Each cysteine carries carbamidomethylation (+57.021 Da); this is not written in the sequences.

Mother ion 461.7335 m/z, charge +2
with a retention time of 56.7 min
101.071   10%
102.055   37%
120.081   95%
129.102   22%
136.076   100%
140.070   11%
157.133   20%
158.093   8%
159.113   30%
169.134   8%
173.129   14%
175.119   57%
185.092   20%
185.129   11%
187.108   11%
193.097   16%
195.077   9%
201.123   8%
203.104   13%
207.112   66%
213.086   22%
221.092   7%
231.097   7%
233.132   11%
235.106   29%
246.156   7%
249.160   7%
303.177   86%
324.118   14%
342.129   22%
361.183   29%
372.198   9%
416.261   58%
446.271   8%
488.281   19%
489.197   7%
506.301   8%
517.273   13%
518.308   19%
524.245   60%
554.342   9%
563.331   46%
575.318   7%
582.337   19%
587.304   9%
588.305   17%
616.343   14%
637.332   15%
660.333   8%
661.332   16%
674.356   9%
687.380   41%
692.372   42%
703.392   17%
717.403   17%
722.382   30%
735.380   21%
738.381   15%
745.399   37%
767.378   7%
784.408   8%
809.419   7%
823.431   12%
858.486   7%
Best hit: ETEFLGAR
Conf.: almost certain, 99%
Formula: C40H63N11O14
Theoretical neutral mass: 921.4556 Da
Precursor error: -3.4 ppm
Intensity explained: 36%
Cleavages seen: 6 of 7
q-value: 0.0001
Stretches of unproven order: E1-T2
Peak identities:
mz,ion
102.06,a1
120.08,Imm-F
158.09,y1-NH3
175.12,y1
203.10,a2
213.09,b2-H2O
231.10,b2
246.16,y2
303.18,y3
342.13,b3-H2O
416.26,y4
489.20,b4-H2O
563.33,y5
674.36,y6-H2O
692.37,y6

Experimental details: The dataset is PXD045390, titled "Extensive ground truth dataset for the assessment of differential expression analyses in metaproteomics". Proteins were digested with trypsin. MS instrument: Orbitrap Exploris 480 | fragmentation: HCD.